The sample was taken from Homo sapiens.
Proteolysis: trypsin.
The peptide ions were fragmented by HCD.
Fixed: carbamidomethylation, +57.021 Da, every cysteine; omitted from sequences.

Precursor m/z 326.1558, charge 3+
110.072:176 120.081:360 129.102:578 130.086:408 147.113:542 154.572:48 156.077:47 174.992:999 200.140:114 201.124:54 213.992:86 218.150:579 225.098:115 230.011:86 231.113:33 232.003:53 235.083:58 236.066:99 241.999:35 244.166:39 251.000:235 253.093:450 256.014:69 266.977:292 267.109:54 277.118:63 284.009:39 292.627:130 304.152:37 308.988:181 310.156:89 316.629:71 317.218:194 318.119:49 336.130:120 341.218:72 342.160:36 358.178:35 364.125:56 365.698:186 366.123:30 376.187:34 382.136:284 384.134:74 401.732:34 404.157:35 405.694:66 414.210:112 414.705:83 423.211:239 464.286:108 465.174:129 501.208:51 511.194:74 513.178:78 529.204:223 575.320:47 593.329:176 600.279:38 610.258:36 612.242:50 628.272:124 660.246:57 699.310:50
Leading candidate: MDHEFVAK [almost certain, 99%]
PTMs: none; Intensity explained: 52%; Cleavages seen: 7 of 7; Neutral mass: 975.446 Da
Peak assignments: 147.113 (y1), 218.150 (y2), 317.218 (y3), 464.286 (y4), 593.329 (y5), 365.698 (y6^2+), 423.211 (y7^2+), 384.134 (b3), 513.178 (b4), 660.246 (b5), 129.102 (y1-H2O), 130.086 (y1-NH3), 200.140 (y2-H2O), 201.124 (y2-NH3), 575.320 (y5-H2O), 414.210 (y7-H2O^2+), 366.123 (b3-H2O), 358.178 (int. EFV-H2O), 364.125 (int. DHE-H2O), 376.187 (int. EFV), 382.136 (int. DHE), 529.204 (int. DHEF), 110.072 (immonium H), 120.081 (immonium F)